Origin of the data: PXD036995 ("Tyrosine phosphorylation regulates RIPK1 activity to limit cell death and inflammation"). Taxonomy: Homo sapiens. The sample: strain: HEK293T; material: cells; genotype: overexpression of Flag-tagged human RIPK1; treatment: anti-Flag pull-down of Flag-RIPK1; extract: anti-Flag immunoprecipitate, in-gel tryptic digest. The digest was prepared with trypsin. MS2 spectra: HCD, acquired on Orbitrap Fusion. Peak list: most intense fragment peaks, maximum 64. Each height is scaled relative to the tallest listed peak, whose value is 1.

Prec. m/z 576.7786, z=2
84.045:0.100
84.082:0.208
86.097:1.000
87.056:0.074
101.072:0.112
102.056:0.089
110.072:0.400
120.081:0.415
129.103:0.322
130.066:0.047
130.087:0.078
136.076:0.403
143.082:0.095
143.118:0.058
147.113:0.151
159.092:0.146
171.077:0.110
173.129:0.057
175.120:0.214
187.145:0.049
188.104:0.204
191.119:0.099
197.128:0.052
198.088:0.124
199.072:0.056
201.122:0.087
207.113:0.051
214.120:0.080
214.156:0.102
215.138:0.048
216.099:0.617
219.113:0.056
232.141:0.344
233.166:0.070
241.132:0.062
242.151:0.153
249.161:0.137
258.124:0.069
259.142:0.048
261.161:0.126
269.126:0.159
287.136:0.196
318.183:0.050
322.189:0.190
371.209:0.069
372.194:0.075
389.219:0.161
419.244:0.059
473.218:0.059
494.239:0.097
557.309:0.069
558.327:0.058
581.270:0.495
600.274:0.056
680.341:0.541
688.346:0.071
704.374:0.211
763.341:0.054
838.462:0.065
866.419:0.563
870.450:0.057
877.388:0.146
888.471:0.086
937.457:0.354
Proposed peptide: NTAWVSFDGR
Match probability: 0.99
Elemental formula: C51H73N15O16; Calculated mass: 1151.5360 Da; Error: +5.8 ppm; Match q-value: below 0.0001; Measured neutral mass: 1151.543 Da; Residues whose order the peaks leave open: N1-T2, F7-D8
Ions assigned:
b(2)	216.099
y(7)	866.419
y(6)	680.341
y(5)	581.270
imm. F	120.081
y(8)	937.457
y(2)	232.141
y(1)	175.120
a(2)	188.104
b(3)	287.136
b(3)-18	269.126
imm. W	159.092
b(2)-18	198.088
y(4)	494.239
a(1)	87.056
internal-AW	258.124
b(4)	473.218
b(2)-17	199.072
a(3)	259.142